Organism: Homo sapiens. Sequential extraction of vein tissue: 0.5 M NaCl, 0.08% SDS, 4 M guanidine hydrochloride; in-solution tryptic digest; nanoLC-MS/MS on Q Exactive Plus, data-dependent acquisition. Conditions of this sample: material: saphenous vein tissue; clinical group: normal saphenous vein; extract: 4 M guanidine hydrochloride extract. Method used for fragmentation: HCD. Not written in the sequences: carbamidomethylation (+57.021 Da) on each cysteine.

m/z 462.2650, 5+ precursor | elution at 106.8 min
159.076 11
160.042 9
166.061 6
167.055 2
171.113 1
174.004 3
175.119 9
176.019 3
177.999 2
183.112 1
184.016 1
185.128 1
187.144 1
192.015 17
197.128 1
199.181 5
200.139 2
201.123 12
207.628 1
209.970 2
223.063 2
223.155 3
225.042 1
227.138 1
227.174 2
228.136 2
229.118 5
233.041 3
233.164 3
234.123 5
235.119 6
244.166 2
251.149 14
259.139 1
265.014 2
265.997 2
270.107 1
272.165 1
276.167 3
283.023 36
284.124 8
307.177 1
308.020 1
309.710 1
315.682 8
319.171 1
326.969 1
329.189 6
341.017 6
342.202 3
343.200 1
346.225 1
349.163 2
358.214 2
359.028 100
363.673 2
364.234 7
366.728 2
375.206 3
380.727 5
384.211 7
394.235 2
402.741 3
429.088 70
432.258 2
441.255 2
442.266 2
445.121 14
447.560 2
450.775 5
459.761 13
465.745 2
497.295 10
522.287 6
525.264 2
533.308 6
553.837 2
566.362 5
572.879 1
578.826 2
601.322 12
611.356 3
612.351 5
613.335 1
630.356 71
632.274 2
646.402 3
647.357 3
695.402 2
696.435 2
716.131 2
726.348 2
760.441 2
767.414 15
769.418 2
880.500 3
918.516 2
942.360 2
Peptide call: SALGLKPHNPADILLHPTGVTR, firm, 99%
Mass error: +1.2 ppm
Bonds covered: 15 of 21
Observed mass: 2306.289 Da
Order taken from the database: S1-A2, G4-L5, K6-H8, P10-A11, G19-V20
Fragment ions: y1 = 175.119; y2 = 276.167; y4 = 432.258; y5 = 533.308; y6 = 630.356; y6 2+ = 315.682; y7 = 767.414; y7 2+ = 384.211; y8 = 880.500; y9 2+ = 497.295; y10 2+ = 553.837; y11 2+ = 611.356; y13 2+ = 695.402; b2 = 159.076; b3 = 272.165; b5 = 442.266; b8 2+ = 402.741; b9 = 918.516; b9 2+ = 459.761; b12 2+ = 601.322; y2-NH3 = 259.139; y3-NH3 = 358.214; y4-H2O 2+ = 207.628; y6-H2O = 612.351; y6-NH3 = 613.335; y7-H2O 2+ = 375.206; a3 = 244.166; int(PAD) = 284.124; int(DIL) = 342.202; int(PHN) = 349.163; int(LLH) = 364.234